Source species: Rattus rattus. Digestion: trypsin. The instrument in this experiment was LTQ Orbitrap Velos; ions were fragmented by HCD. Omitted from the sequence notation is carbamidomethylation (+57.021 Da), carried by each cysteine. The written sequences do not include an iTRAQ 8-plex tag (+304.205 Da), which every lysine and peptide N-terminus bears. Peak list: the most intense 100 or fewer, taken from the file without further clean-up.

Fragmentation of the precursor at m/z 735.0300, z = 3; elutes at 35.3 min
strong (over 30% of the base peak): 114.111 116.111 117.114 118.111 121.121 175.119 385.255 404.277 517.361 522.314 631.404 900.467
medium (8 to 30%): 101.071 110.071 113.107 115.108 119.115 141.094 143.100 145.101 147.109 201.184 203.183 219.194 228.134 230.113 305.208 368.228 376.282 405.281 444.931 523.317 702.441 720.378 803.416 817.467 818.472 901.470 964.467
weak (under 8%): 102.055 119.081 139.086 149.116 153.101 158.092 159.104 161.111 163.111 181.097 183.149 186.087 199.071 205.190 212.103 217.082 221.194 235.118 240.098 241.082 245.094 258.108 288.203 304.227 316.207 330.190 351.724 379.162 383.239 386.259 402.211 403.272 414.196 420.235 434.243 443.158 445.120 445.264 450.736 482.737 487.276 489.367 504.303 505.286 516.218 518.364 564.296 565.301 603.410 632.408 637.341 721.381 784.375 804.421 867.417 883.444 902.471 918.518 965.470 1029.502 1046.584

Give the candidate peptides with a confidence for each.
VLNADTQEPM(+15.99)M(+15.99)DHPLR (confidence 99%)

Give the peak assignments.
y1 175.119, y2 288.203, y3 385.255, y4 522.314, y5 637.341, y6 784.375, b1 404.277, b2 517.361, b3 631.404, b4 702.441, b5 817.467, b6 918.518, b7 1046.584, y1-NH3 158.092, y3-NH3 368.228, y4-H2O 504.303, y4-NH3 505.286, y6-CH4SO 720.378, y7-CH4SO 867.417, y8-CH4SO 964.467, a1 376.282, a2 489.367, a3 603.410, internal-NA 186.087, internal-DT-H2O 199.071, internal-TQ-H2O 212.103, internal-DT 217.082, internal-LN 228.134, internal-TQ 230.113, internal-HP 235.118, internal-QE-H2O 240.098, internal-PM(+15.99) 245.094, internal-QE 258.108, internal-LNAD 414.196, immonium Q 101.071, immonium E 102.055, immonium H 110.071, whole tag 305.208, reporter ion 113.107, reporter ion 114.111, reporter ion 115.108, reporter ion 116.111, reporter ion 117.114, reporter ion 118.111, reporter ion 119.115, reporter ion 121.121, y3 isotope 386.259, b1 isotope 405.281, b2 isotope 518.364, y4 isotope 523.317, b3 isotope 632.408, y6-CH4SO isotope 721.381, b5 isotope 818.472, y8-CH4SO isotope 965.470

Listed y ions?
y1, y2, y3, y4, y5 and y6.